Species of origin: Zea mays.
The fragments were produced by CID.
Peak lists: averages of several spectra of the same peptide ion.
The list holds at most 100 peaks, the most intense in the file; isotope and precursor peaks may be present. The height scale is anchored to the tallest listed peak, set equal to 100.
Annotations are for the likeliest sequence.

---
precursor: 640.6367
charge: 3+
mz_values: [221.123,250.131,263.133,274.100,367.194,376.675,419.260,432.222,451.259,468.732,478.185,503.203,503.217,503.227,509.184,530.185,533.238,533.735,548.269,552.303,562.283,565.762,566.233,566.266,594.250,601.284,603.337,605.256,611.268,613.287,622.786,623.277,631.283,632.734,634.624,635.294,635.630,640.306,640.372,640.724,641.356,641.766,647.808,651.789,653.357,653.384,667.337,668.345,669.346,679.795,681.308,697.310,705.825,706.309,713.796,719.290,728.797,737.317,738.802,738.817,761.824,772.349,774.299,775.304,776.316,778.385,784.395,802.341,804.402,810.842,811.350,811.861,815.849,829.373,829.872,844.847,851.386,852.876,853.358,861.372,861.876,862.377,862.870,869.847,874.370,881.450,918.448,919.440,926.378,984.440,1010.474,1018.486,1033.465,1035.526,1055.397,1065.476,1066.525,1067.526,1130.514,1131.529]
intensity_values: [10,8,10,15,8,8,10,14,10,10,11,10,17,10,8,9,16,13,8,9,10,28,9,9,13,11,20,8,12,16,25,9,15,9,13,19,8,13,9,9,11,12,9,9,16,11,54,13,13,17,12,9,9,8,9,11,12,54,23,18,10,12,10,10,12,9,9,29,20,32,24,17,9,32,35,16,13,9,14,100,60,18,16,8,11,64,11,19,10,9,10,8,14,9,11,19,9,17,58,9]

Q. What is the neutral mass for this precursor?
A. The value is 1918.888 Da, the product of (m/z − 1.00728) and 3.

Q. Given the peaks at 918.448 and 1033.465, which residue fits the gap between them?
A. Gap of 115.017 observed, consistent with residue mass 115.027 for aspartate (D).

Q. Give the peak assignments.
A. 478.185 -> int(TFDN); 562.283 -> b5; 565.762 -> y9(2+); 566.266 -> y9(2+) M+1; 603.337 -> y5-CH4SO; 622.786 -> y10(2+); 623.277 -> y10(2+) M+1; 634.624 -> prec-H2O(3+); 647.808 -> y11-CH4SO(2+); 667.337 -> y5; 668.345 -> y5 M+1; 679.795 -> y11(2+); 728.797 -> y12-NH3(2+); 737.317 -> y12(2+); 772.349 -> b7-H2O; 802.341 -> y13-NH3(2+); 804.402 -> y6; 810.842 -> y13(2+); 811.350 -> y13(2+) M+1; 811.861 -> y13(2+) M+2; 829.373 -> y14-CH4SO(2+); 829.872 -> y14-CH4SO(2+) M+1; 852.876 -> y14-NH3(2+); 861.372 -> y14(2+); 861.876 -> y14(2+) M+1; 862.377 -> y14(2+) M+2; 862.870 -> y14(2+) M+3; 918.448 -> y7; 984.440 -> b9-H2O; 1033.465 -> y8; 1066.525 -> y9-CH4SO; 1130.514 -> y9; 1131.529 -> y9 M+1

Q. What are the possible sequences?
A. VVTFDNNPDNHPYLM(ox)K - very high

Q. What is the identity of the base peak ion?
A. What appears at m/z 861.372 is y14(2+), namely the last 14 residues (TFDNNPDNHPYLMK), charge 2+.

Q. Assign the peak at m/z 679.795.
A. It is y11(2+) at m/z 679.795: the last 11 residues (NNPDNHPYLMK), charge 2+.